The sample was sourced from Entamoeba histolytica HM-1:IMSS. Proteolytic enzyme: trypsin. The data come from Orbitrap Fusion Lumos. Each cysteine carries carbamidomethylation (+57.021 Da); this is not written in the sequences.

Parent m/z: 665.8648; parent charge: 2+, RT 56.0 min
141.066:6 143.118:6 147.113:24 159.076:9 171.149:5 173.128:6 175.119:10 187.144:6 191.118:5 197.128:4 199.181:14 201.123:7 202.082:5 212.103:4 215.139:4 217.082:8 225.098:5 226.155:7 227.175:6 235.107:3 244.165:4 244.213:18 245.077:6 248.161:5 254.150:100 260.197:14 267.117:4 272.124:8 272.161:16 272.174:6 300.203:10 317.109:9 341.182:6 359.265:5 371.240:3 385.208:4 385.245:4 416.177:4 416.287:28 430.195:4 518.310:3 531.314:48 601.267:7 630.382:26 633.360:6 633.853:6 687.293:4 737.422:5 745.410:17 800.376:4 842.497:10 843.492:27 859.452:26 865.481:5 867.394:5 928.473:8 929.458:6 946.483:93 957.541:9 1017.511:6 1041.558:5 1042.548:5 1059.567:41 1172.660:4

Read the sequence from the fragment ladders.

In neutral form, the 2+ precursor at m/z 665.8648 has a mass of 1329.715 Da.

We read the y series from the C-terminus, starting from water plus a proton (19.018):
y1 147.113: +128.095 = K
y2 260.197: +113.084 = L/I
y3 359.265: +99.068 = V
y4 416.287: +57.022 = G
y5 531.314: +115.027 = a gap consistent with D
y6 630.382: +99.068 = V
y7 745.410: +115.028 = D
y8 859.452: +114.042 = N
y9 946.483: +87.031 = S
y10 1059.567: +113.084 = L/I
y11 1172.660: +113.093 = L/I
Between the last y ion and the whole peptide (MH+): 158.06 = a gap that may be A + S, or G + T (this step gives no order)

b series | from N-terminus | start H+ (1.007):
b2 159.076: +158.069 = a gap that may be A + S, or G + T (this step gives no order)
b3 272.161: +113.085 = L/I
b4 385.245: +113.084 = L/I

Together the steps give [158.069 Da]LLSNDV[115.027 Da]GVLK, with each open stretch written as its mass. L stands for leucine or isoleucine, which have the same mass.

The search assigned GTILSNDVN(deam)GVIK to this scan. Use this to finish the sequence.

158.069: GT, 158.069 by calculation
115.027: N(deam), 115.027 by calculation
Calculated mass 1329.714 Da; observed 1329.715 Da.

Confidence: secure
Matched peaks:
mz,ion
141.066,b2-H2O+
147.113,y1+
159.076,b2+
173.128,internal-LS-CO
187.144,internal-TI-CO
197.128,internal-TI-H2O
199.181,internal-IL-CO
201.123,internal-LS
202.082,internal-SN
215.139,internal-TI
227.175,internal-IL
244.165,a3+
254.150,b3-H2O+
260.197,y2+
272.124,internal-VN(deam)G
272.161,b3+
317.109,internal-SND
359.265,y3+
385.208,internal-N(deam)GVI
385.245,b4+
416.177,internal-SNDV
416.287,y4+
430.195,internal-LSND
531.314,y5+
630.382,y6+
745.410,y7+
859.452,y8+
928.473,y9-H2O+
929.458,y9-NH3+
946.483,y9+
1041.558,y10-H2O+
1042.548,y10-NH3+
1059.567,y10+
1172.660,y11+